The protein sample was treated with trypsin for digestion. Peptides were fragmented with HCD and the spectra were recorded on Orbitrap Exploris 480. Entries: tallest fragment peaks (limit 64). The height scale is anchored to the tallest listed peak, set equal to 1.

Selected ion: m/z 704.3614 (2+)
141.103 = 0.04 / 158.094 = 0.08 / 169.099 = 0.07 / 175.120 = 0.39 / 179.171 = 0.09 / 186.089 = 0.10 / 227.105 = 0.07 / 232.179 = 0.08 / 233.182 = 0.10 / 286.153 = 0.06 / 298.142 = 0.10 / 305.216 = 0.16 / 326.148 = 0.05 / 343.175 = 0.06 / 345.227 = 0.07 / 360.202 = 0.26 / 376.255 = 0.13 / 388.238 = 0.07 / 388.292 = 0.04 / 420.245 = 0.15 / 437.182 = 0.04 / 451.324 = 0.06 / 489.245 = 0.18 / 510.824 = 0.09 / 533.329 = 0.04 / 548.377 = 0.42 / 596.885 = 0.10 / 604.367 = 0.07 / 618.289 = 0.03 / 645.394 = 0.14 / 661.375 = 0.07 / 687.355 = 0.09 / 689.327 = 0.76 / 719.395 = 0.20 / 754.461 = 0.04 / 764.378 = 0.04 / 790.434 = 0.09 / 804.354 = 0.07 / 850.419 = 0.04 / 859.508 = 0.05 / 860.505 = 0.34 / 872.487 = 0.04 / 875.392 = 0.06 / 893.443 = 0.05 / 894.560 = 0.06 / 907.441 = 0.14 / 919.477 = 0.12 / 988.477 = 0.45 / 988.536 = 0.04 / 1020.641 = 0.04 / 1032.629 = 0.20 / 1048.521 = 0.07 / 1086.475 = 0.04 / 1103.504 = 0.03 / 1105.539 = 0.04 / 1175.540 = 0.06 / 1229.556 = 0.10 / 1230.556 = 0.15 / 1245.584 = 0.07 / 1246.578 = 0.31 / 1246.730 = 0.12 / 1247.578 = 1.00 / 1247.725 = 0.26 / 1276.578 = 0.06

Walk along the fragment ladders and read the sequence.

Precursor record: m/z 704.3614 | charge 2+ | neutral mass 1406.708 Da.

Take water plus a proton (19.018) as the start and read the y series from the C-terminus:
y1 175.120: +156.102 = R
y3 360.202: +185.082 = a gap, perhaps A + N, or G + Q
y4 489.245: +129.043 = E
y5 618.289: +129.044 = E
y6 689.327: +71.038 = A
y7 804.354: +115.027 = D
y8 875.392: +71.038 = A
y9 988.477: +113.085 = L/I
Beyond the last y ion, up to the whole peptide (MH+): 419.24 = D with the terminal +304.21

b ions in order from the N-terminus, measured from a proton (1.007):
b1 420.245: +419.238 = D with the terminal +304.21
b2 533.329: +113.084 = L/I
b3 604.367: +71.038 = A
b4 719.395: +115.028 = D
b5 790.434: +71.039 = A
b6 919.477: +129.043 = E
b7 1048.521: +129.044 = E
b8 1105.539: +57.018 = G
Interval from the last b ion to the full peptide (MH+ less H2O): 284.17 = a gap, perhaps Q + R

The complement of y 175.120 lies 128.06 from b 1105.539: Q

Assigned peptide [TMTpro]-DLADAEEGQR, theoretical mass 1406.696 Da. Telling L from I takes more than these masses.

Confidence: 0.99
Explained peaks: 158.094 = y1-17 | 175.120 = y1 | 286.153 = y2-17 | 305.216 = cleaved tag | 343.175 = y3-17 | 360.202 = y3 | 420.245 = b1 | 489.245 = y4 | 533.329 = b2 | 604.367 = b3 | 618.289 = y5 | 689.327 = y6 | 719.395 = b4 | 790.434 = b5 | 804.354 = y7 | 875.392 = y8 | 919.477 = b6 | 988.477 = y9 | 1048.521 = b7 | 1105.539 = b8